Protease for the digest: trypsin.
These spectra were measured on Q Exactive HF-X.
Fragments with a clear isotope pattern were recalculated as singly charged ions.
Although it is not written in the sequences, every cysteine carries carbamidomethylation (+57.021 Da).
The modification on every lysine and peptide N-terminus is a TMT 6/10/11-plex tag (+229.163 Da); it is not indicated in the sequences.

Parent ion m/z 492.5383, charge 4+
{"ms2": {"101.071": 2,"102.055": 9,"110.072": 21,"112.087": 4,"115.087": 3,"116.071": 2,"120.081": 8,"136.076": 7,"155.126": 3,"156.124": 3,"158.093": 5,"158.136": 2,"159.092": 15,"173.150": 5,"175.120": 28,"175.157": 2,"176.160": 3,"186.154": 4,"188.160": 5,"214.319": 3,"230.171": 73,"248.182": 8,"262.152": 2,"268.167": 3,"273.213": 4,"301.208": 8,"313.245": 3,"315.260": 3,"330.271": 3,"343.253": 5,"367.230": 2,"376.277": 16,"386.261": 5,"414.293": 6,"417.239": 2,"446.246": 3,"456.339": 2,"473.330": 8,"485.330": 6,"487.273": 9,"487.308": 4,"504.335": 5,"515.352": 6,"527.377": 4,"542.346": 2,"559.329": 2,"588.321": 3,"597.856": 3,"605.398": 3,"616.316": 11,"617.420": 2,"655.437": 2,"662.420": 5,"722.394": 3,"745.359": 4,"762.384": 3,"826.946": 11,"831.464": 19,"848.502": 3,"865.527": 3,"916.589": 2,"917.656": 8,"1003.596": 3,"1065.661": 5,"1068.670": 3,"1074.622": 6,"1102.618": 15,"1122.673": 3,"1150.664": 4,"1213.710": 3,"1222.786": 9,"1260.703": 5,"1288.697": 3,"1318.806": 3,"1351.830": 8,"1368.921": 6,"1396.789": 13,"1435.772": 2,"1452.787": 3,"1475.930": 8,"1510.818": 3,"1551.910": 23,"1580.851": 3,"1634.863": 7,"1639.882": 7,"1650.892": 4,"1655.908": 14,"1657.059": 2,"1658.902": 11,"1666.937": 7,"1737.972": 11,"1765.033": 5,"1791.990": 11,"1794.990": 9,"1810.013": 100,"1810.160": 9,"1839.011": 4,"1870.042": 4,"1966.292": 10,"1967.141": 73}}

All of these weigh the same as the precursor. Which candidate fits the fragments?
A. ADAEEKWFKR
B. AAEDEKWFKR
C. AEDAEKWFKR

A (ADAEEKWFKR).

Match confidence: 99%
Ion assignments: {"102.055": "immonium E", "112.087": "immonium R-NH3", "120.081": "immonium F", "158.093": "y1-NH3", "159.092": "immonium W", "175.120": "y1", "230.171": "tag ion", "273.213": "a1", "301.208": "b1", "487.273": "b3", "515.352": "y2-NH3", "588.321": "a4", "616.316": "b4", "662.420": "y3-NH3", "745.359": "b5", "848.502": "y4-NH3", "865.527": "y4", "1074.622": "a6", "1102.618": "b6", "1222.786": "y5", "1260.703": "a7", "1288.697": "b7", "1351.830": "y6", "1435.772": "b8", "1551.910": "y8", "1666.937": "y9", "1967.141": "precursor"}